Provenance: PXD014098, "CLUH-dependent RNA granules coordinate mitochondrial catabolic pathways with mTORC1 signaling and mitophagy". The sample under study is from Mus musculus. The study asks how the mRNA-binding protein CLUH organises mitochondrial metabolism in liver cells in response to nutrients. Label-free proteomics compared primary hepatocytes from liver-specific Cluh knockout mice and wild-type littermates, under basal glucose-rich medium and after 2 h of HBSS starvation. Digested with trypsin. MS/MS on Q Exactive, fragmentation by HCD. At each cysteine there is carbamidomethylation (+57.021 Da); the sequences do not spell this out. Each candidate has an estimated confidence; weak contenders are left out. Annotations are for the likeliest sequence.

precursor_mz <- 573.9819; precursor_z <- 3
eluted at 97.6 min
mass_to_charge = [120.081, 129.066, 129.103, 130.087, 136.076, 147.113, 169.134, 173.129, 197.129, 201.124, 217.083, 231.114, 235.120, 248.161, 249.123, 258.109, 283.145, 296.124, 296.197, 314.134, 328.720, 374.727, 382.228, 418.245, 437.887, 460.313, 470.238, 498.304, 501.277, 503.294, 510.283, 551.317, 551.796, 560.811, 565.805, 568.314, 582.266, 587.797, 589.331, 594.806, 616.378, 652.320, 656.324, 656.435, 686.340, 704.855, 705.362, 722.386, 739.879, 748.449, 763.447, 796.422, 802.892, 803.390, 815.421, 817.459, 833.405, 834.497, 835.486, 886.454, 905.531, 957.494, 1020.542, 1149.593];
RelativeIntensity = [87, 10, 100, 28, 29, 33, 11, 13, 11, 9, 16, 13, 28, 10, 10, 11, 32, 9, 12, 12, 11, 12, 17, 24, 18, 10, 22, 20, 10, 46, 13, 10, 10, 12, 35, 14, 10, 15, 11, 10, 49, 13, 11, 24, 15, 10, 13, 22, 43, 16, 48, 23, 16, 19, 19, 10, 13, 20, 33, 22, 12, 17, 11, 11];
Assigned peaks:
147.113 → y1
503.294 → y4
616.378 → y5
763.447 → y6
382.228 → y6++
905.531 → y8
1020.542 → y9
1149.593 → y10
739.879 → y13++
796.422 → y14++
815.421 → b7
886.454 → b8
957.494 → b9
129.103 → y1-H2O
130.087 → y1-NH3
817.459 → y7-NH3
470.238 → b9-H2O++
568.314 → p-NH3+++
173.129 → internal IS-CO
201.124 → internal IS
217.083 → internal SE
258.109 → internal DAA
120.081 → immonium F
First choice: KISEIEDAAFLAREK
Certainty: very high, 99%
PTMs: none
Elemental formula: C76H126N20O25
Calculated monoisotopic mass: 1718.9203 Da
Precursor mass error: +2.1 ppm
Matched intensity: 51%
Bond coverage: 10 of 14
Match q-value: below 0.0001
From protein: Erlin-2 (Erlin2, Q8BFZ9)
Protein positions: 241-255
Protein's organism: Mus musculus
Order not fixed by the main ion series: S3-I5, A12-E14